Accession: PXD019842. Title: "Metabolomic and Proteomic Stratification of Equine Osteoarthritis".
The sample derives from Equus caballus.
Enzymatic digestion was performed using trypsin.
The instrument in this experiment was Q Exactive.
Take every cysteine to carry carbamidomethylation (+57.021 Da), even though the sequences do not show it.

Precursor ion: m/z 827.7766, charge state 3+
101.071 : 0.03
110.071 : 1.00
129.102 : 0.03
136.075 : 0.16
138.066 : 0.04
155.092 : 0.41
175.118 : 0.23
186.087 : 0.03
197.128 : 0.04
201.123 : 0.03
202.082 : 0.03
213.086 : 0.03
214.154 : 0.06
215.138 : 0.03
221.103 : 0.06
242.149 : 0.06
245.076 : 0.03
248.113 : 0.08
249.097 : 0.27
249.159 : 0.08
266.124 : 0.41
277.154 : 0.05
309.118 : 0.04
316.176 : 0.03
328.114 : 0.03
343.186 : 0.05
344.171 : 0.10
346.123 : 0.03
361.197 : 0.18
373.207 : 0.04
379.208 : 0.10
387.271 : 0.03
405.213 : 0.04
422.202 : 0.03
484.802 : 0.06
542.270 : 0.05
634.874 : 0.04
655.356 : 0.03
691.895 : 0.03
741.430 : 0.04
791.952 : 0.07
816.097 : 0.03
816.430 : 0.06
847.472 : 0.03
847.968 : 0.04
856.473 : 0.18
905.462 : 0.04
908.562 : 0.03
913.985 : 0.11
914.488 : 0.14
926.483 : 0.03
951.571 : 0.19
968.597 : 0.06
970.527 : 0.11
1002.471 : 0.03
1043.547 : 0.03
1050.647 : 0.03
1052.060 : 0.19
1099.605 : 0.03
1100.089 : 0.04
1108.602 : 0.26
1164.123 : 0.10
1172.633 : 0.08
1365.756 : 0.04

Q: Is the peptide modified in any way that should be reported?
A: No.

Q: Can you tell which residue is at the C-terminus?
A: Arginine (R)

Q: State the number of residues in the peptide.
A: 21 amino acid residues.

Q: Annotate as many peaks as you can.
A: {"175.118": "y1", "387.271": "y3", "968.597": "y8", "484.802": "y8++", "634.874": "y11++", "691.895": "y12++", "741.430": "y13++", "791.952": "y14++", "856.473": "y15++", "913.985": "y16++", "970.527": "y17++", "1052.060": "y18++", "1108.602": "y19++", "1172.633": "y20++", "266.124": "b2", "379.208": "b3", "542.270": "b4", "655.356": "b5", "951.571": "y8-NH3", "1050.647": "y9-NH3", "1365.756": "y12-NH3", "847.472": "y15-H2O++", "847.968": "y15-NH3++", "1043.547": "y18-NH3++", "1099.605": "y19-H2O++", "1100.089": "y19-NH3++", "1164.123": "y20-NH3++", "248.113": "b2-H2O", "249.097": "b2-NH3", "361.197": "b3-H2O", "197.128": "internal-VP", "201.123": "internal-TV", "202.082": "internal-NS", "214.154": "internal-QL-CO", "242.149": "internal-QL", "245.076": "internal-DE", "249.159": "internal-LY-CO", "277.154": "internal-LY", "328.114": "internal-DET-H2O", "346.123": "internal-DET", "405.213": "internal-QLY", "101.071": "immonium Q", "110.071": "immonium H", "136.075": "immonium Y", "914.488": "y16++ isotope"}

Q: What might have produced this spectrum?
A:
1. HQLYIDETVNSNVPTNIRVLR - 99%

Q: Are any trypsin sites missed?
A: 1 missed, following R18.

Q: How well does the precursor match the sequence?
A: Computed m/z 827.7785, giving -2.3 ppm error.